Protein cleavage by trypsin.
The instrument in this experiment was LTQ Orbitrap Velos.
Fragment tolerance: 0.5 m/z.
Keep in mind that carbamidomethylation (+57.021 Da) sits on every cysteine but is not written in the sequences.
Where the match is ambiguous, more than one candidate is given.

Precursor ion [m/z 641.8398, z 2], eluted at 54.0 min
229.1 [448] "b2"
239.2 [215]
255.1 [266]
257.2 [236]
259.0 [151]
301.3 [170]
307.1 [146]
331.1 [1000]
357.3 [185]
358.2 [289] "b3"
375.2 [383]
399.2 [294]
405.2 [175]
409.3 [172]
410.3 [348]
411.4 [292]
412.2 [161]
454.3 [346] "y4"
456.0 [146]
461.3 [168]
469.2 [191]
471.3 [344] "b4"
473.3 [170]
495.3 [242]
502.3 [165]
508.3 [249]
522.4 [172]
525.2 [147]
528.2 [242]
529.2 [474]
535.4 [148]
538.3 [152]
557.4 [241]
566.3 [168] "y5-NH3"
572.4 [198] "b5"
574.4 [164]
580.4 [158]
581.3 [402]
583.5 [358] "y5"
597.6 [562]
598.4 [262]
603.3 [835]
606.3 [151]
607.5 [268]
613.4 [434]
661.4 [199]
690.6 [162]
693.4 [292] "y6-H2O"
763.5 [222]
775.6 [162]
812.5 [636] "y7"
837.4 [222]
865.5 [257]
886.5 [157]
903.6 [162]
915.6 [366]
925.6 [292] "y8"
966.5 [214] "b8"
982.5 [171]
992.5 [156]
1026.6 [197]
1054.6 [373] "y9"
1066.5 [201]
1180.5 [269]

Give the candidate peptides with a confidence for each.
{"VEELTQEHIGK": 0.99}

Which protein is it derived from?
T-complex protein 1 subunit gamma (CGC20_17870, A0A504XQJ1), residues 337 to 347; it is shared, with other genes numbering 2.

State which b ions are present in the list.
b2, b3, b4, b5 and b8.

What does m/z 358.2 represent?
mz=358.2; ion=b3; description=the first 3 residues (VEE), charge 1+

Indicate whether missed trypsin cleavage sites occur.
Count: 0.